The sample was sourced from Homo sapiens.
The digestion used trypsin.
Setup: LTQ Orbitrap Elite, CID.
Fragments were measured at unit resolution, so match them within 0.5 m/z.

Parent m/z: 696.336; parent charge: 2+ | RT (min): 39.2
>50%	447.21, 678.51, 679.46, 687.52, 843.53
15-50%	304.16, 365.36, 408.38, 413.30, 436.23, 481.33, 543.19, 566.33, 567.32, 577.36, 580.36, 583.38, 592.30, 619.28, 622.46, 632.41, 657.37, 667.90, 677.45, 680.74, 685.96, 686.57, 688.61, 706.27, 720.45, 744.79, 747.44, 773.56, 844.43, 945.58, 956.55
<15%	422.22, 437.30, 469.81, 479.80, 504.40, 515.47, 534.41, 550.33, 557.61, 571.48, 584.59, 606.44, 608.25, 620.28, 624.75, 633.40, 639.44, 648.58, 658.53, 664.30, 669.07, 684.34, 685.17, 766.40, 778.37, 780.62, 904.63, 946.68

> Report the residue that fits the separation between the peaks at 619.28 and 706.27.
Here the gap is 86.99, a match for serine (S) with its residue mass of 87.03.

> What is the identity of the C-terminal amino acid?
Arginine, symbol R.

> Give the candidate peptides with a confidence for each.
[Gln->pyro-Glu]-QPVGALHSGDGSQR [0.99]

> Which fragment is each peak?
447.21 (y(4)) | 619.28 (y(6)) | 706.27 (y(7)) | 843.53 (y(8)) | 956.55 (y(9)) | 365.36 (b(4)) | 436.23 (b(5)) | 686.57 (b(7)) | 773.56 (b(8)) | 945.58 (b(10)) | 408.38 (a(5)) | 687.52 (p-H2O++) | 437.30 (b(5) M+1) | 620.28 (y(6) M+1) | 844.43 (y(8) M+1) | 946.68 (b(10) M+1)